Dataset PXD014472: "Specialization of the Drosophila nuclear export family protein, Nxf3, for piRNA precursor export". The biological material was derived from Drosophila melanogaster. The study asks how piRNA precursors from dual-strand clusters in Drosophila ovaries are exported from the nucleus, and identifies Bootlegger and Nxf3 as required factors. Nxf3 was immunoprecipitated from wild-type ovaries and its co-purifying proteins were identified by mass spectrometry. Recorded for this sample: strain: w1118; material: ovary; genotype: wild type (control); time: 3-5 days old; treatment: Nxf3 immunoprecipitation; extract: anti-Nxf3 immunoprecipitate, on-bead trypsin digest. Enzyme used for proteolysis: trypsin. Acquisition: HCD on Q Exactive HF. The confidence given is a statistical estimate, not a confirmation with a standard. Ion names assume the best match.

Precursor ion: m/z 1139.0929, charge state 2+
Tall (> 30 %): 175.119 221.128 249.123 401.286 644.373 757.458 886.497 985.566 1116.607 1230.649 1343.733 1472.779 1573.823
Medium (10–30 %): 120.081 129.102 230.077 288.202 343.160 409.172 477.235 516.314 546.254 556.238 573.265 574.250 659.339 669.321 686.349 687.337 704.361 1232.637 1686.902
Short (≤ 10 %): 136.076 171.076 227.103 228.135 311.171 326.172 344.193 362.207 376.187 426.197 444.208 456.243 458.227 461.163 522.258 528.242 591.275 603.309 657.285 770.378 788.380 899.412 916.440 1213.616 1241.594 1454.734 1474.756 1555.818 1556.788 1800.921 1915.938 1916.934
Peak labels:
120.081 F immonium
175.119 y1
221.128 a2
228.135 NL internal
230.077 DN internal
249.123 b2
288.202 y2
343.160 LDN internal
344.193 b3-H2O
362.207 b3
376.187 FLD internal
401.286 y3
444.208 DNLT internal
456.243 LDNL internal
458.227 NLTE internal
477.235 b4
516.314 y4
573.265 b5-H2O
574.250 b5-NH3
591.275 b5
644.373 y5
686.349 b6-H2O
687.337 b6-NH3
704.361 b6
757.458 y6
788.380 b7-NH3
886.497 y7
916.440 b8-H2O
985.566 y8
1116.607 y9
1213.616 y10-NH3
1230.649 y10
1343.733 y11
1472.779 y12
1555.818 y13-H2O
1556.788 y13-NH3
1573.823 y13
1686.902 y14
Top candidate: TFLDNLTELNMVEIQDIIR (very strong, 99%)
Modifications: none | Formula: C100H165N25O33S | Cleavages seen: 17 of 18 | Precursor neutral mass: 2276.171 Da | Residues whose order the peaks leave open: T1-F2